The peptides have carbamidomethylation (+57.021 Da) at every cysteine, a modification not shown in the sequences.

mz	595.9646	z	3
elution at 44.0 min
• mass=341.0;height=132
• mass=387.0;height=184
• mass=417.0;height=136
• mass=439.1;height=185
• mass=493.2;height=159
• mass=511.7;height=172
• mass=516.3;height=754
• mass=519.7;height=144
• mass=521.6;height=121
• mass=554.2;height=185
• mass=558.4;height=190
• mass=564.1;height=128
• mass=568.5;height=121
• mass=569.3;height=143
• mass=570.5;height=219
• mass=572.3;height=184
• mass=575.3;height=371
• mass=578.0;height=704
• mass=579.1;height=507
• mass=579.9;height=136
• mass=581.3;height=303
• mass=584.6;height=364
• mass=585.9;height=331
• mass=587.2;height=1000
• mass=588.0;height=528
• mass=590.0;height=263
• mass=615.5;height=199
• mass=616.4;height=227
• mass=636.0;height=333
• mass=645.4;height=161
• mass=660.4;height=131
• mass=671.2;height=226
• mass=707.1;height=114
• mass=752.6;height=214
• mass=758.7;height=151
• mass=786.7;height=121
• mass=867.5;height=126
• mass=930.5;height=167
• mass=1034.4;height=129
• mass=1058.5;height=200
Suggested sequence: RDAWAATFDHVVNQR
Confidence: confident, 99%
Monoisotopic mass: 1784.8707 Da
Peak assignments: 516.3 y4+, 615.5 y5+, 752.6 y6+, 867.5 y7+, 558.4 y9++, 671.2 b6+, 387.0 b7++, 1034.4 b9+, 636.0 b11++, 572.3 a5+

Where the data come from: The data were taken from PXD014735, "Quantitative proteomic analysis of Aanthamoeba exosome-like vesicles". The analysed material came from Acanthamoeba castellanii. Sample conditions: strain: ATCC 30010; material: extracellular vesicles from culture supernatant; medium: PYG medium (proteose peptone yeast extract glucose); extract: exosome-like vesicle protein, trypsin digest, desalted. Peptides were generated by digestion with trypsin. Instrument: LTQ Orbitrap, CID. Fragment masses are of low resolution, good to about 0.5 m/z.